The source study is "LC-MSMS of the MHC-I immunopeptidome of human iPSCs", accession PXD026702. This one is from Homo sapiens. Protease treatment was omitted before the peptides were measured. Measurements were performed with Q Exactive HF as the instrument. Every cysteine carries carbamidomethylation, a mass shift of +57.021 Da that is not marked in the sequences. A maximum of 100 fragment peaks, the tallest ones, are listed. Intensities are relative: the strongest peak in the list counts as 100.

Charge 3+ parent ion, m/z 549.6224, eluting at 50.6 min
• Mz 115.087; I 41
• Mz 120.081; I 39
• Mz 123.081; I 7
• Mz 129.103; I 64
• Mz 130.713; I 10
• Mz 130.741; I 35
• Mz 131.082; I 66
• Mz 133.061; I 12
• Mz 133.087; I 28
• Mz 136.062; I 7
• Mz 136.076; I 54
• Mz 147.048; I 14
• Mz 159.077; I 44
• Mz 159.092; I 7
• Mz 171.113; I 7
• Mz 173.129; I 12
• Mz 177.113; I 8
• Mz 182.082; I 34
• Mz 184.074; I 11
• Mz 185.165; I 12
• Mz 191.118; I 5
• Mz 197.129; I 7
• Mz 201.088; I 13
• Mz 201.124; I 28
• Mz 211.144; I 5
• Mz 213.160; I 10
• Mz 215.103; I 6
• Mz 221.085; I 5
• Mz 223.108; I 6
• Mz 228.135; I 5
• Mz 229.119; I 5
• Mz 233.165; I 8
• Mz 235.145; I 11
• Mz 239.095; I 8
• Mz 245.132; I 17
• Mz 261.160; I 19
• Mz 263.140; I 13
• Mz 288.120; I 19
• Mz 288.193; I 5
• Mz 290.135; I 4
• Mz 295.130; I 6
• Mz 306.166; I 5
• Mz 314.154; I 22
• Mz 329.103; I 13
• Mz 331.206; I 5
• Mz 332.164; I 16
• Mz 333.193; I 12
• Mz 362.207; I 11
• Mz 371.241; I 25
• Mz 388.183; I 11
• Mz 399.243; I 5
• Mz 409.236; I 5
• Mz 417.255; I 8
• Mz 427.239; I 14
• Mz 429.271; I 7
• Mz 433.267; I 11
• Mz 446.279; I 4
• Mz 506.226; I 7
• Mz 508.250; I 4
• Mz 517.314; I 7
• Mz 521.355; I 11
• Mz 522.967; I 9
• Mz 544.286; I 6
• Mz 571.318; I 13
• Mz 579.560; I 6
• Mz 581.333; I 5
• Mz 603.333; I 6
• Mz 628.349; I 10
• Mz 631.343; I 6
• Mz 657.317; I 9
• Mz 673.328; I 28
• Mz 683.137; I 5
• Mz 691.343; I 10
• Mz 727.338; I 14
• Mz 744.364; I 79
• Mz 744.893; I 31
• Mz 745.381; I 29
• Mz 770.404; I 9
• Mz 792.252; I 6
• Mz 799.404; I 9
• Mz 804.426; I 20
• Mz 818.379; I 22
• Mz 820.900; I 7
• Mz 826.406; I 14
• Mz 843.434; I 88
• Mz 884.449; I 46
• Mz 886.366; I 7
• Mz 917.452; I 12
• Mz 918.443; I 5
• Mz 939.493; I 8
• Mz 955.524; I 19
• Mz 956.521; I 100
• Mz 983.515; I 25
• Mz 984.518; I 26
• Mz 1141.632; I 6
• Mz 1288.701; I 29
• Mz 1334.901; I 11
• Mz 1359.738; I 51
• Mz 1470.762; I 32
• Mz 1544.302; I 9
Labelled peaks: 120.08 [Imm-F] | 131.08 [a2+] | 133.06 [y1+] | 159.08 [b2+] | 171.11 [internal-VA] | 185.17 [internal-IV-CO] | 201.09 [internal-AE] | 213.16 [internal-IV] | 288.12 [b3+] | 333.19 [internal-FGK] | 388.18 [y4+] | 446.28 [internal-FGKI] | 506.23 [b5+] | 544.29 [y5+] | 571.32 [y11++] | 673.33 [y6+] | 691.34 [b7+] | 727.34 [y7-NH3+] | 744.36 [y7+] | 744.89 [y14++] | 804.43 [b8+] | 826.41 [y8-NH3+] | 843.43 [y8+] | 939.49 [y9-NH3+] | 956.52 [y9+] | 1141.63 [y11+] | 1288.70 [y12+] | 1359.74 [y13+] | 1470.76 [y14-H2O+]
Interpretation: SAEAFGKIVAERPGTN
Confidence: 99%
PTMs: none
Chemical formula: C71H115N21O24
Calculated mass: 1645.8424 Da
Precursor error: +1.8 ppm
Intensity explained: 45%
Cleavages seen: 11 of 15
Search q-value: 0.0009
Source protein: Transcription intermediary factor 1-beta (TRIM28, Q13263)
Location: 401-416